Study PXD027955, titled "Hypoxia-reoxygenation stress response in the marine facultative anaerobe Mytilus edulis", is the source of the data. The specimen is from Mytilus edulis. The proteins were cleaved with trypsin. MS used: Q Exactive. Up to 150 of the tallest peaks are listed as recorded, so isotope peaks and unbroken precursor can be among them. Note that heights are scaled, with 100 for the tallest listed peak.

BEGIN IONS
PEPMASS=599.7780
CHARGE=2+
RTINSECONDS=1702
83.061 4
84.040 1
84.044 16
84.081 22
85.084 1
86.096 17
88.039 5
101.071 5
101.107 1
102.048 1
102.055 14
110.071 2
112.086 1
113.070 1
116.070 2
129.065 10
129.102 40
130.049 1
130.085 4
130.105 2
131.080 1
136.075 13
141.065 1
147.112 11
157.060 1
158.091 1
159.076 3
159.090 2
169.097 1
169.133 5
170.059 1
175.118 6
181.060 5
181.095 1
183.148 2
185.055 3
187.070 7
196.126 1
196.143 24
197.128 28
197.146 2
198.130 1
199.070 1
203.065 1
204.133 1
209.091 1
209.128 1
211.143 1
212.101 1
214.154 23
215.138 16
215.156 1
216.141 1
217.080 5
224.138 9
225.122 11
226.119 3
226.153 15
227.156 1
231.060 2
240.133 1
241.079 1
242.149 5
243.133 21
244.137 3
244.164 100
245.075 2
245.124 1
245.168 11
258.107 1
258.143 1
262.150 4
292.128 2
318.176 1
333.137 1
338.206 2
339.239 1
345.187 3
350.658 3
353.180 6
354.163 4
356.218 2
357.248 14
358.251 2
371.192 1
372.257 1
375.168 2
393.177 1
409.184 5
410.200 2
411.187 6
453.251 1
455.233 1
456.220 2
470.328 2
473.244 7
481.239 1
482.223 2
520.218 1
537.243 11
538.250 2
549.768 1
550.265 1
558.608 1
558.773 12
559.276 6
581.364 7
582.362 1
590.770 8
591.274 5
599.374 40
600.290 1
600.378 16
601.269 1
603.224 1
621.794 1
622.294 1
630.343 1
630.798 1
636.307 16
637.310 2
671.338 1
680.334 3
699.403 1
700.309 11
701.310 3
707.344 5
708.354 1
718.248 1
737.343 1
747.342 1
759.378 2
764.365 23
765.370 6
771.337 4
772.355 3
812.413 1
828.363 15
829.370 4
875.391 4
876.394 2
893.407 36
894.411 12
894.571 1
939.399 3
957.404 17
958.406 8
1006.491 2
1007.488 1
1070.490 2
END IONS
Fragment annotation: 175.12: y1 +R, 262.15: y2 +S, 409.18: y3 +M(ox), 537.24: y4 +Q, 700.31: y5 +Y, 350.66: y5++, 771.34: y6 +A, 828.36: y7 +G, 957.40: y8 +E, 1070.49: y9 +I, 242.15: b2 +QI, 371.19: b3 +E, 158.09: y1-NH3, 244.14: y2-H2O, 245.12: y2-NH3, 345.19: y3-CH4SO, 473.24: y4-CH4SO, 520.22: y4-NH3, 636.31: y5-CH4SO, 707.34: y6-CH4SO, 764.37: y7-CH4SO, 893.41: y8-CH4SO, 939.40: y8-H2O, 1006.49: y9-CH4SO, 224.14: b2-H2O, 225.12: b2-NH3, 353.18: b3-H2O, 354.16: b3-NH3, 410.20: b4-H2O, 411.19: b4-NH3, 481.24: b5-H2O, 482.22: b5-NH3, 772.36: b7-H2O, 101.07: a1, 214.15: a2, 590.77: p-H2O++, 258.11: int(EGA), 292.13: int(GAY), 84.04: immonium E-H2O, 86.10: immonium L/I, 102.06: immonium E, 112.09: immonium R-NH3, 136.08: immonium Y, 215.16: a2 13C, 538.25: y4 13C, 591.27: p-H2O++ 13C, 637.31: y5-CH4SO 13C, 701.31: y5 13C, 765.37: y7-CH4SO 13C, 829.37: y7 13C, 894.41: y8-CH4SO 13C, 958.41: y8 13C, 1007.49: y9-CH4SO 13C
Interpretation: QIEGAYQM(ox)SR 0.99
Precursor error: -2.8 ppm; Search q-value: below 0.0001; Neutral mass: 1197.541 Da